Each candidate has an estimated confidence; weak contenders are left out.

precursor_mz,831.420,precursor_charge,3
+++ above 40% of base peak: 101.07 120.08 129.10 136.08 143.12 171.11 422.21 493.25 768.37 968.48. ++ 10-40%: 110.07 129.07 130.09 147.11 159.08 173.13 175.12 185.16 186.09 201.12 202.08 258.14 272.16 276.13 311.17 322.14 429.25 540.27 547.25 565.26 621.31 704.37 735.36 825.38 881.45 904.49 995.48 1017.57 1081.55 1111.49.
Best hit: VTGYRDPYTEQTISLFQAM(+15.99)KK
Confidence: 60%
Other possibilities: none of these 40%
Measured neutral mass: 2491.238 Da
Assigned peaks: imm Q at 101.07 | imm F at 120.08 | y1-H2O at 129.10 | y1-NH3 at 130.09 | imm Y at 136.08 | y1 at 147.11 | a2 at 173.13 | b2 at 201.12 | b3 at 258.14 | y5^2 at 311.17 | internal TGY at 322.14

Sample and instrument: In terms of species, the sample is from Homo sapiens. Conditions of this sample: material: primary fibroblasts; treatment: untreated control; extract: nuclear protein fraction; method: LC-MS/MS Q Exactive, data-dependent, label-free. Peptide fragmentation: HCD.